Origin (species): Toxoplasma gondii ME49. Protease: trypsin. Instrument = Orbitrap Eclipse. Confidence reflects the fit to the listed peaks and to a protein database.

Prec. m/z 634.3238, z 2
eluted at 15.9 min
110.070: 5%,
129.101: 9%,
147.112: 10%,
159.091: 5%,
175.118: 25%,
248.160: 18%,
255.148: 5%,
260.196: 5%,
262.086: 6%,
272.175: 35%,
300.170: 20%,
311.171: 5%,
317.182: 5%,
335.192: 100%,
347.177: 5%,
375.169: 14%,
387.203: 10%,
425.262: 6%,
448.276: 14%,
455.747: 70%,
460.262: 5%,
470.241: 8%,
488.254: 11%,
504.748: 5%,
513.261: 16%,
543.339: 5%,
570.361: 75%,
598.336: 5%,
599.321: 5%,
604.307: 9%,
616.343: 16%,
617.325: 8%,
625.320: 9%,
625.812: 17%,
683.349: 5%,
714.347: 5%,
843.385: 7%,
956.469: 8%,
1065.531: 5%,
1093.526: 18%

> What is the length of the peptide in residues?
A total of 10 residues.

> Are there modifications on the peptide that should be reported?
No, nothing to report.

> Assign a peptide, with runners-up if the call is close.
IEDAREELHR (0.99)

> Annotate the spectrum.
y1 +R	175.118
y3 +LH	425.262
y5 +EE	683.349
y7 2+ +AR	455.747
y8 2+ +D	513.261
b6	714.347
b7 +E	843.385
b8 +L	956.469
b9 +H	1093.526
y8-NH3 2+	504.748
a9	1065.531
prec-H2O 2+	625.320
prec-NH3 2+	625.812
Imm-H	110.070

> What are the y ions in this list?
y1, y3, y5, y7 and y8.